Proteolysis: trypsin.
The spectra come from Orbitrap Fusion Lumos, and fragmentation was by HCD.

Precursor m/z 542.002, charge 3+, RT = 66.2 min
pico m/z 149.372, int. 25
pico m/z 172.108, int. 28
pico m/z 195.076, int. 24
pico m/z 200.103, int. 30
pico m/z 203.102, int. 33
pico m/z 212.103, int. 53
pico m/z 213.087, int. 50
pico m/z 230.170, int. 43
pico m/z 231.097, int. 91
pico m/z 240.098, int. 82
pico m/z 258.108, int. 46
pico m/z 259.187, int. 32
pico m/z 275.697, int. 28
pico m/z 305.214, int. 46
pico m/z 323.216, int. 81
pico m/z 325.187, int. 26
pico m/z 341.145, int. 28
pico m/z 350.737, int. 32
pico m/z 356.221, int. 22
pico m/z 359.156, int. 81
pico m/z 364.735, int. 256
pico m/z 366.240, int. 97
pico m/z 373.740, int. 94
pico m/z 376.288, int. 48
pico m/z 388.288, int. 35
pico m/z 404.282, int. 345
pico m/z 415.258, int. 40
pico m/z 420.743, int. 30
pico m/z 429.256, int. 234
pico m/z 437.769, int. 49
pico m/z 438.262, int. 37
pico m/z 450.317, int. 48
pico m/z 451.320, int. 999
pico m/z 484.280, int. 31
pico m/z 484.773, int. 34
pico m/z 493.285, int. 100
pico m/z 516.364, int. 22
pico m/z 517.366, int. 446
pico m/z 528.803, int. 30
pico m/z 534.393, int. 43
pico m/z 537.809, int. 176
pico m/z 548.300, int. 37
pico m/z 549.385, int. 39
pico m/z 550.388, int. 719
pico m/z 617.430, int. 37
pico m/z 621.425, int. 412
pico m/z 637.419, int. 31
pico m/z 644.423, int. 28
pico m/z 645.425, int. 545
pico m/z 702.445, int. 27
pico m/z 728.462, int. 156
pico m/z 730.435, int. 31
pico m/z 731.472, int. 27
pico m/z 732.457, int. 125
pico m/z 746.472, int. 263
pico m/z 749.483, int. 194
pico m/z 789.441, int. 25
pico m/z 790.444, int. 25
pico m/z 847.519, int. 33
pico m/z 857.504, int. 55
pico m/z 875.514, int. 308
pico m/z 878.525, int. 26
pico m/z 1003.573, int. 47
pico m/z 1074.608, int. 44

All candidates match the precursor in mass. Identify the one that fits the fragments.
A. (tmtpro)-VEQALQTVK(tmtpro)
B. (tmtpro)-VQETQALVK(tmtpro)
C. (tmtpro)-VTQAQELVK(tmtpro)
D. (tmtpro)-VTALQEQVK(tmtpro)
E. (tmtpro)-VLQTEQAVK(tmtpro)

Result: E, (tmtpro)-VLQTEQAVK(tmtpro). Ion types: b and y; matched: 5 for A, 5 for B, 5 for C, 5 for D and 13 for E.

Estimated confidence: 99%
Interpreted peaks: internal QA-CO (172.11) | internal QA (200.10) | internal TE-CO (203.10) | internal TE-H2O (213.09) | internal TE (231.10) | internal EQ-H2O (240.10) | internal EQ (258.11) | y2(2+) (275.70) | tag ion (305.21) | internal QTE-H2O (341.15) | internal QTE (359.16) | a1 (376.29) | b1 (404.28) | y1 (451.32) | b2 (517.37) | y2 (550.39) | a3 (617.43) | y3 (621.43) | b3 (645.43) | b4-H2O (728.46) | y4-H2O (731.47) | y4-NH3 (732.46) | b4 (746.47) | y4 (749.48) | a5 (847.52) | b5-H2O (857.50) | b5 (875.51) | y5 (878.53) | b6 (1003.57) | b7 (1074.61)